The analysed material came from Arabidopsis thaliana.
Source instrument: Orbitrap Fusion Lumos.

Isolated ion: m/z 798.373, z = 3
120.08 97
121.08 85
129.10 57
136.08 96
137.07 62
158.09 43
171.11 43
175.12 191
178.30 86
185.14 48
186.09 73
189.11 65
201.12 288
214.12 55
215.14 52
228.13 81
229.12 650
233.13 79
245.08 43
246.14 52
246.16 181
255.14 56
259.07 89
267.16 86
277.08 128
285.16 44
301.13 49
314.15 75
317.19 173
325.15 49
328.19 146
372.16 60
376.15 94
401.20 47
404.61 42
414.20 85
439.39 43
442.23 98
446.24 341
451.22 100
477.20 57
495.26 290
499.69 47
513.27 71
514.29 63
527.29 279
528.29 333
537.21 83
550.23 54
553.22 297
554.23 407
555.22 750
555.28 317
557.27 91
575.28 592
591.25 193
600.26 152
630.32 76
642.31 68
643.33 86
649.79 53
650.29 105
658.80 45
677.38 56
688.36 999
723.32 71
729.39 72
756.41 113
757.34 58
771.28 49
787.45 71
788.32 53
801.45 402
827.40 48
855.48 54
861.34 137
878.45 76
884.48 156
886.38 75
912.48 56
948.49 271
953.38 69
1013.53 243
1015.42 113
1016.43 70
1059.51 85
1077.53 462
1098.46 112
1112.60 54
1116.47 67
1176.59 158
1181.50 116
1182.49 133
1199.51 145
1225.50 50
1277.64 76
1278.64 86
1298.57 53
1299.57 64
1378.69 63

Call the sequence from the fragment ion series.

Given a precursor m/z of 798.373 and a charge of 3+, the neutral mass equals 2392.097 Da.

We read the y series from the C-terminus, starting from water plus a proton (19.018):
y1 175.12: +156.10 = R
y2 246.16: +71.04 = A
y3 317.19: +71.03 = A
y4 446.24: +129.05 = E
y5 575.28: +129.04 = E
y6 688.36: +113.08 = L/I
y7 801.45: +113.09 = L/I
y8 948.49: +147.04 = M(+15.99)
y9 1077.53: +129.04 = E
y10 1176.59: +99.06 = V
y11 1277.64: +101.05 = T
y12 1378.69: +101.05 = T
MH+ exceeds the last y ion by 1014.41, corresponding to an unread stretch

Here is the b series, read from the N-terminus and starting from a proton (1.007):
b2 229.12: +228.11 = possibly D + L/I, or E + V, or M + P (order not shown)
b3 328.19: +99.07 = V
b4 442.23: +114.04 = N
b5 513.27: +71.04 = A
b6 642.31: +129.04 = E
b7 757.34: +115.03 = D
b8 886.38: +129.04 = E
b9 1015.42: +129.04 = E
b10 1116.47: +101.05 = T

So far the sequence reads [228.11 Da]VNAEDEETTVEM(ox)LLEEAAR, with masses in place of the unread parts. L is written for L/I.

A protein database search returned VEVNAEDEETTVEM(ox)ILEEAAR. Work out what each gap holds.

228.11 Da is VE, whose residues add up to 228.111.
Calculated mass 2392.095 Da; observed 2392.097 Da.

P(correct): 99%
Annotated peaks:
y1-NH3: 158.09
y1: 175.12
internal NA: 186.09
a2: 201.12
internal VN: 214.12
b2: 229.12
internal ED: 245.08
y2: 246.16
internal EM(ox)-H2O: 259.07
internal EM(ox): 277.08
internal VNA: 285.16
y3: 317.19
b3: 328.19
internal VEM(ox): 376.15
internal EVNA: 414.20
b4: 442.23
y4: 446.24
internal TVEM(ox): 477.20
b5-H2O: 495.26
b5: 513.27
y5-H2O: 557.27
y5: 575.28
y11-H2O(2+): 630.32
b6: 642.31
y6: 688.36
b7: 757.34
y7: 801.45
y8-CH4SO: 884.48
b8: 886.38
y8: 948.49
y9-CH4SO: 1013.53
b9: 1015.42
b9+i: 1016.43
y9-H2O: 1059.51
y9: 1077.53
b10-H2O: 1098.46
y10-CH4SO: 1112.60
b10: 1116.47
y10: 1176.59
b11-H2O: 1199.51
y11: 1277.64
y11+i: 1278.64
b12-H2O: 1298.57
b12-H2O+i: 1299.57
y12: 1378.69